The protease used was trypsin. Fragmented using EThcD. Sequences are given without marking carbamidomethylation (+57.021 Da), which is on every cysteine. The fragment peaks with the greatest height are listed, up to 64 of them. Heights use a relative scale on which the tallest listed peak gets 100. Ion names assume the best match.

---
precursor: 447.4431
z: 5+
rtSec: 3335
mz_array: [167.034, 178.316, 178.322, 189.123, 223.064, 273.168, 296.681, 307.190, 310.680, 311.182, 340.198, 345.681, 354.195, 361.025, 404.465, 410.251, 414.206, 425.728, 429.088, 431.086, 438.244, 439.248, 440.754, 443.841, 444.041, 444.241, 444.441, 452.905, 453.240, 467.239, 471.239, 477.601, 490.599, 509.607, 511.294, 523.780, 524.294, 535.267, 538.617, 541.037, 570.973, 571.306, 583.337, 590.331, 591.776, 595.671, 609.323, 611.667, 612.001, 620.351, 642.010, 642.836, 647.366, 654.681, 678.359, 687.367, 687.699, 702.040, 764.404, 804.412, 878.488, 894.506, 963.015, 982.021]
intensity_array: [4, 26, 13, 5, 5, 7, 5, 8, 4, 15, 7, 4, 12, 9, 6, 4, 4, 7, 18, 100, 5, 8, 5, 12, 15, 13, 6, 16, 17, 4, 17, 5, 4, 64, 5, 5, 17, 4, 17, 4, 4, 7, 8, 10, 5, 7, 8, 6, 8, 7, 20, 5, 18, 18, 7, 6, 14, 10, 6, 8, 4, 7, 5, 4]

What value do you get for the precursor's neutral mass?
2232.179 Da [(m/z − 1.00728) × 5].

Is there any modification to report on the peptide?
No, there is none to report.

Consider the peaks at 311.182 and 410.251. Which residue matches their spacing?
The difference is 99.069, which corresponds to valine (V), residue mass 99.068.

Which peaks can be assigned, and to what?
y13³⁺ at 452.905; y14³⁺ +I at 490.599; y15³⁺ +G at 509.607; y16³⁺ +S at 538.617; z3 +AAK at 273.168; z8 at 804.412; z9²⁺ +H at 471.239; z10²⁺ +Q at 535.267; z17³⁺ at 570.973; z19³⁺ +VN at 642.010; z20³⁺ +H at 687.699; b6 at 620.351; b6²⁺ at 310.680; b7²⁺ +S at 354.195; b8 +G at 764.404; b9²⁺ +I at 439.248; c3 +GVH at 311.182; c4 +V at 410.251; c5 +N at 524.294; c12²⁺ at 583.337; c13²⁺ +Q at 647.366; c14³⁺ +H at 477.601; c18³⁺ at 611.667; c19³⁺ +E at 654.681; c20³⁺ +A at 678.359; c21³⁺ +A at 702.040; b7-NH3²⁺ at 345.681; prec-H2O⁵⁺ at 443.841; prec-NH3⁵⁺ at 444.041; prec-NH3⁵⁺ 13C at 444.241; prec-NH3⁵⁺ 13C2 at 444.441; y13³⁺ 13C at 453.240; z17³⁺ 13C at 571.306; c18³⁺ 13C at 612.001

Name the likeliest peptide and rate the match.
1. GVHVNLSGIGLTQHAPHPEAAK, 0.99

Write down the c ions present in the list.
c3, c4, c5, c12, c13, c14, c18, c19, c20 and c21.

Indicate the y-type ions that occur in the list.
y13, y14, y15 and y16.

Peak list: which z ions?
z3, z8, z9, z10, z17, z19 and z20.

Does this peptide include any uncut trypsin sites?
Missed cleavages: none.